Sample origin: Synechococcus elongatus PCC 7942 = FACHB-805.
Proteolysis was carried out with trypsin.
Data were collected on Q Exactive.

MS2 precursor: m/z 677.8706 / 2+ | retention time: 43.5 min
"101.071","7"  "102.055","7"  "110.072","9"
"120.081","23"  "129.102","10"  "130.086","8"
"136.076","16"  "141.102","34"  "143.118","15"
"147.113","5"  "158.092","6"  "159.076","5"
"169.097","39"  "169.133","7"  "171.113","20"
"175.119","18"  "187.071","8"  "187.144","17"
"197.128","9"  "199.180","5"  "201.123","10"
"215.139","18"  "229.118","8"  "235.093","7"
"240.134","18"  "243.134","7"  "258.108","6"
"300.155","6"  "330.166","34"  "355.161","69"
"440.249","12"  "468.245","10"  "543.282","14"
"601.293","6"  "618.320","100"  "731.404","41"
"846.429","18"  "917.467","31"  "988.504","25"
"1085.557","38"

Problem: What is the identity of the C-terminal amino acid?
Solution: Arginine, symbol R.

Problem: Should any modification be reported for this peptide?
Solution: Negative.

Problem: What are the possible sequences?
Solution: LGVPAADIPTGSTR 99%

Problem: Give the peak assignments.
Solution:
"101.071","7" [n/a]  "102.055","7" [n/a]  "110.072","9" [n/a]
"120.081","23" [n/a]  "129.102","10" [n/a]  "130.086","8" [n/a]
"136.076","16" [n/a]  "141.102","34" [internal PA-CO]  "143.118","15" [a2]
"147.113","5" [n/a]  "158.092","6" [y1-NH3]  "159.076","5" [internal TG]
"169.097","39" [internal PA]  "169.133","7" [internal VP-CO]  "171.113","20" [b2]
"175.119","18" [y1]  "187.071","8" [internal AD]  "187.144","17" [n/a]
"197.128","9" [internal VP]  "199.180","5" [n/a]  "201.123","10" [internal DI-CO]
"215.139","18" [n/a]  "229.118","8" [internal DI]  "235.093","7" [n/a]
"240.134","18" [internal PAA]  "243.134","7" [n/a]  "258.108","6" [internal AAD]
"300.155","6" [internal ADI]  "330.166","34" [n/a]  "355.161","69" [internal PAAD]
"440.249","12" [n/a]  "468.245","10" [internal PAADI]  "543.282","14" [y11^2+]
"601.293","6" [y6-NH3]  "618.320","100" [y6]  "731.404","41" [y7]
"846.429","18" [y8]  "917.467","31" [y9]  "988.504","25" [y10]
"1085.557","38" [y11]

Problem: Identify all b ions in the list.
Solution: b2.

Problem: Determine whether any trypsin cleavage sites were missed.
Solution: No missed cleavages.

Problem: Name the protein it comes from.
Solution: Bicarbonate-binding protein CmpA (cmpA, P39660), residues 409 to 422 (not unique: other genes encoding it, 1).